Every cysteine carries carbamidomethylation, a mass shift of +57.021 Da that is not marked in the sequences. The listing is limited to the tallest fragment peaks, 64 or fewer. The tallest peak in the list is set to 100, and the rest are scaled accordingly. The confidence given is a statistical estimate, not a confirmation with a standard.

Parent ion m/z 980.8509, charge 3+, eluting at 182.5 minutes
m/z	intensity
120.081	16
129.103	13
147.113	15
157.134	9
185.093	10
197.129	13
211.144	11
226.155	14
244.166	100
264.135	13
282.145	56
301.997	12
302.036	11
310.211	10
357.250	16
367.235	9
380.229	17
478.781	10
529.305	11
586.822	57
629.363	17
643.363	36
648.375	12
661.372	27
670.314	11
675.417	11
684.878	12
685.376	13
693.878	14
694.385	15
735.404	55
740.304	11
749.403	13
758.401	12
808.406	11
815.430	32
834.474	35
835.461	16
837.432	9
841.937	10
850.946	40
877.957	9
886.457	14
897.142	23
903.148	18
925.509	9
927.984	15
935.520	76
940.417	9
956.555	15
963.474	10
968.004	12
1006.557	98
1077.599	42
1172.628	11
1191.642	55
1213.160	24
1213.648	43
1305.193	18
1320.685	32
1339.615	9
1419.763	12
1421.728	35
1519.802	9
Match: FSPPSPPGKPVVTDITENAATVSW[Trp->Kynurenin]TLPK - fairly high
Modifications: oxidation to kynurenine on W24; Theoretical neutral mass: 2939.5280 Da; Precursor mass error: +1.0 ppm; Protein: Titin (TTN, Q8WZ42); Stretches of unproven order: F1-P3, P4-S5, P6-I15, W24-T25
Peak labels:
120.081 F immonium
129.103 y1-H2O+
147.113 y1+
185.093 internal SP
197.129 internal PV
211.144 internal LP
226.155 y2-H2O+
244.166 y2+
264.135 internal SPP-H2O
282.145 internal SPP
357.250 y3+
380.229 internal PPGK
586.822 b12-H2O++
648.375 y5+
735.404 y6+
834.474 y7+
935.520 y8+
968.004 b19++
1006.557 y9+
1077.599 y10+
1191.642 y11+
1213.160 y23++
1305.193 y25++
1320.685 y12+
1421.728 y13+
1519.802 b15+

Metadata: The material is from Homo sapiens. The sample: run type: pooled QC; method: Q Exactive HF-X, label-free data-dependent acquisition, unfractionated. Protease: trypsin. Fragmentation technique: HCD.